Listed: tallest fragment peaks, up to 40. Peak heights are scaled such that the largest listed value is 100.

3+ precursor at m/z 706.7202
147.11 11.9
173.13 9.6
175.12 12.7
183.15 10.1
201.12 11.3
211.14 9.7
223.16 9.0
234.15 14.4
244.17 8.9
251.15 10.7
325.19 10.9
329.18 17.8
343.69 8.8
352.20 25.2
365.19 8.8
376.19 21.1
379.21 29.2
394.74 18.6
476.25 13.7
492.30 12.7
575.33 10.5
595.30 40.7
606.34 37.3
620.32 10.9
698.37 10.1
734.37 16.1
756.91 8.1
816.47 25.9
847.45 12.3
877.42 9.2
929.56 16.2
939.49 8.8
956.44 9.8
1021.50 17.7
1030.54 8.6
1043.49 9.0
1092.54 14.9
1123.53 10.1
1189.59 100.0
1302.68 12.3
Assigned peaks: 147.11 (y1) | 183.15 (int. PL-28) | 211.14 (int. PL) | 223.16 (int. HI-28) | 234.15 (y2) | 251.15 (int. HI) | 325.19 (int. INP) | 343.69 (b6-17^2+) | 352.20 (b6^2+) | 365.19 (int. HIN) | 379.21 (b3) | 492.30 (b4) | 595.30 (y10^2+) | 606.34 (b5) | 620.32 (y5) | 698.37 (int. PAC[+71.0371]LNK) | 734.37 (y6) | 756.91 (y13^2+) | 816.47 (b7) | 847.45 (y7) | 929.56 (b8) | 1021.50 (y8) | 1092.54 (y9) | 1189.59 (y10) | 1302.68 (y11)
Interpretation: LQHINPLLPAC[+71.0371]LNKEESK [probable]
Theoretical neutral mass: 2117.1303 Da; Intensity explained: 73%; From protein: Mini-chromosome maintenance complex-binding protein (MCMBP, Q9BTE3); Protein's organism: Homo sapiens; Measured neutral mass: 2117.139 Da; Stretches of unproven order: L1-H3, K14-E16

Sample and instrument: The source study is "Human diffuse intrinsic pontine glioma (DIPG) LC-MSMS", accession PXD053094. This one is from Homo sapiens. The study examines how H3.3K27M oncohistones drive CREB5/ID1 expression to sustain stem-like states in diffuse intrinsic pontine glioma cells, and how CREB5 cooperates with BRG1. Flag-tag immunoprecipitation coupled with mass spectrometry was used to identify interaction partners of a Flag-tagged bait, compared with an empty-vector control. Sample details: material: anti-Flag immunoprecipitate from whole-cell lysate; extract: Flag affinity pull-down, SDS-PAGE gel bands. The digestion used trypsin. Instrument = Q Exactive HF; fragmentation = HCD.